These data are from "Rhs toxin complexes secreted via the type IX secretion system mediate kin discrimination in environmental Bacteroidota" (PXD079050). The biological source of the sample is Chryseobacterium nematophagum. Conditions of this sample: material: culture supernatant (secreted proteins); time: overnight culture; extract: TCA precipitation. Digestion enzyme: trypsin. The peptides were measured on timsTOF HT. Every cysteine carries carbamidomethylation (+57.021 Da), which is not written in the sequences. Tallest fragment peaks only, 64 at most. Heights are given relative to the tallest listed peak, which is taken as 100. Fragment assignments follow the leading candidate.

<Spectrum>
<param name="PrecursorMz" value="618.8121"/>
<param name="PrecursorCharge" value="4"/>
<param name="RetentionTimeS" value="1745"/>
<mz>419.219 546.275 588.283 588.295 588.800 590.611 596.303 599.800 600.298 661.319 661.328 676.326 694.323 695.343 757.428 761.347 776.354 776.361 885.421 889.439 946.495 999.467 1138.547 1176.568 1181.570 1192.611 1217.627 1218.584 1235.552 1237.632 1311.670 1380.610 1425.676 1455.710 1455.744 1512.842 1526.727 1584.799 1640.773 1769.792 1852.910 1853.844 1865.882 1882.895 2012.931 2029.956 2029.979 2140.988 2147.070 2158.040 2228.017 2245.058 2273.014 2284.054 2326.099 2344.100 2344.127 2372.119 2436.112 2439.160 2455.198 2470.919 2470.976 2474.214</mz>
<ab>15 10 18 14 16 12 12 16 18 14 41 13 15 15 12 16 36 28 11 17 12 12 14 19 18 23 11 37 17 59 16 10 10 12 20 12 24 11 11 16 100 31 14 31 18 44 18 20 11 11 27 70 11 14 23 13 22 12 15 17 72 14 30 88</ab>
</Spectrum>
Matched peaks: 661.328 -> y5; 776.354 -> y6 +D; 889.439 -> y7 +I; 695.343 -> y12++; 1526.727 -> y13 +H; 1640.773 -> y14 +N; 1769.792 -> y15 +E; 885.421 -> y15++; 590.611 -> y15+++; 1882.895 -> y16 +L; 2029.956 -> y17 +F; 2158.040 -> y18 +Q; 2245.058 -> y19 +S; 2344.127 -> y20 +V; 946.495 -> b8; 599.800 -> b10++ +HD; 1311.670 -> b11 +I; 1455.710 -> b13 +SG; 2326.099 -> b20; 1865.882 -> y16-NH3; 2012.931 -> y17-NH3; 2140.988 -> y18-NH3; 2228.017 -> y19-NH3; 1181.570 -> b10-NH3; 600.298 -> b10++ isotope
Candidate peptides: {"KVSQFLENHDISGQIDDRNEK": 0.99}
Mods: none
Chemical formula: C104H166N32O38
Theoretical neutral mass: 2471.2041 Da
Error: +6.1 ppm
Matched intensity: 39%
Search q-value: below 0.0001
Source protein: Threonine--tRNA ligase (thrS, A0A3M7LC46)
Position in protein: 562-582
Protein's organism: Chryseobacterium nematophagum
Observed mass: 2471.219 Da
Order not fixed by the main ion series: S12-G13, D17-E20